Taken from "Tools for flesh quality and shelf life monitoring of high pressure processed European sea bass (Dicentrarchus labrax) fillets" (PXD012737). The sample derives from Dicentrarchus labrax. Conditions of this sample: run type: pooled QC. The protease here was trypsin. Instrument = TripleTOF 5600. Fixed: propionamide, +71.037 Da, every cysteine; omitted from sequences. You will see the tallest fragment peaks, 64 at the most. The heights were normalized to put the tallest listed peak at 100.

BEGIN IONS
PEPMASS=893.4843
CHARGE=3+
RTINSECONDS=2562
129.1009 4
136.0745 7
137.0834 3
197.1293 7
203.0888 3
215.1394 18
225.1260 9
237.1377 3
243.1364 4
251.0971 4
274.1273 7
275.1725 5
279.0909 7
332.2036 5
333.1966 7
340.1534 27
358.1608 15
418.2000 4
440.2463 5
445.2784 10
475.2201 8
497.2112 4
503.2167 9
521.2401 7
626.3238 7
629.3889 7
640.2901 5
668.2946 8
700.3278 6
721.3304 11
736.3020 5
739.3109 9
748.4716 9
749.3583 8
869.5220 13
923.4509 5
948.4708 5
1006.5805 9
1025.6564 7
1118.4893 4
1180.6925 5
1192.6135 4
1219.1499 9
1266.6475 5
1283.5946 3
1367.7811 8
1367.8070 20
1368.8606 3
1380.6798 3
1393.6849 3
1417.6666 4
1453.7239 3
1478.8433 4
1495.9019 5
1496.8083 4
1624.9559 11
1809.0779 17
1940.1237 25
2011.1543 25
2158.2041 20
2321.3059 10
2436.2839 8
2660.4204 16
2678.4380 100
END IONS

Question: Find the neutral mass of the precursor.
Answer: 2677.431 Da, where the mass equals 3 times (m/z − 1.00728).

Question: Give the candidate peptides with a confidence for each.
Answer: ELDYFAMALEKPQRPFLAILGGAK - 0.99

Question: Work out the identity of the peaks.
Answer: 129.10: y1-H2O; 136.07: imm. Y; 215.14: a2; 225.13: b2-H2O; 243.14: b2; 275.17: y3; 340.15: b3-H2O; 358.16: b3; 445.28: y5; 503.22: b4-H2O; 629.39: y7; 668.29: b5; 721.33: b6-H2O; 748.47: y14++; 869.52: y16++; 1266.65: b23++; 1367.81: y13; 1495.90: y14; 1624.96: y15; 1809.08: y17; 1940.12: y18; 2011.15: y19; 2158.20: y20; 2321.31: y21; 2436.28: y22; 2678.44: p

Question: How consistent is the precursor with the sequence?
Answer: Computed m/z 893.4840, giving +0.3 ppm error.

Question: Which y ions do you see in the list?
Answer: y3, y5, y7, y13, y14, y15, y16, y17, y18, y19, y20, y21 and y22.

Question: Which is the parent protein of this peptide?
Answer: Phosphoglycerate kinase (pgk1, A0A8C4IFY6), residues 194 to 217.

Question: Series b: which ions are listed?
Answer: b2, b3, b5 and b23.